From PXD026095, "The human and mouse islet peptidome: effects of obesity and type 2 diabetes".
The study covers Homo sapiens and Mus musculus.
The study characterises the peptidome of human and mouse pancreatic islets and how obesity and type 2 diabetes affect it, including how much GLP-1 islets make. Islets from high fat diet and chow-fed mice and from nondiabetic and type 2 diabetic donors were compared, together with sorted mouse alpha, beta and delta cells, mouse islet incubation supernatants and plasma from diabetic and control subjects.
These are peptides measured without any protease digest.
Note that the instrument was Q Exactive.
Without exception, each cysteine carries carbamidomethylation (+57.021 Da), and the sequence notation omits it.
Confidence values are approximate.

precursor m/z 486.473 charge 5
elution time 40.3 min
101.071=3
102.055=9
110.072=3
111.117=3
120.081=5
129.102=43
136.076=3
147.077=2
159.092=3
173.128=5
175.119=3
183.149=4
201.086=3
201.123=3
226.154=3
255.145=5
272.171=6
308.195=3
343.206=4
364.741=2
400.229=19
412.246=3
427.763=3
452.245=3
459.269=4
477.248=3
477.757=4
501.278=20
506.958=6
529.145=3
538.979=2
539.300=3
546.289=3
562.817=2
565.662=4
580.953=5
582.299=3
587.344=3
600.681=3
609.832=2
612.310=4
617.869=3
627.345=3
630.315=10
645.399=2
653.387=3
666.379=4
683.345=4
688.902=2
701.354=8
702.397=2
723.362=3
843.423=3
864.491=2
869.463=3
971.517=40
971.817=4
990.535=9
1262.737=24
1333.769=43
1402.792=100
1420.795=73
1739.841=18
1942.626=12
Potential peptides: {"ARPVKEPRGLSAASPPLAETGAPR": "good, 90%"}
Mods: none
Monoisotopic mass: 2427.3346 Da
Share of listed intensity explained: 62%
Cleavages seen: 11 of 23
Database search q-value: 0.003
Source protein: ProSAAS (PCSK1N, Q9UHG2)
Position in protein: 34-57
Species: Homo sapiens
Measured neutral mass: 2427.329 Da
Order not fixed by the main ion series: A1-A12
Annotation: 175.119 is y1 | 272.171 is y2 | 343.206 is y3 | 400.229 is y4 | 501.278 is y5 | 630.315 is y6 | 701.354 is y7 | 1262.737 is b12 | 1333.769 is b13 | 1420.795 is b14 | 538.979 is b16+++ | 864.491 is b17++ | 255.145 is y2-NH3 | 612.310 is y6-H2O | 683.345 is y7-H2O | 990.535 is y10-H2O | 459.269 is b8-NH3++ | 587.344 is b11-H2O++ | 1402.792 is b14-H2O | 702.397 is b14-NH3++ | 173.128 is internal LS-CO | 201.086 is internal AE | 201.123 is internal LS | 308.195 is internal PPL | 102.055 is imm E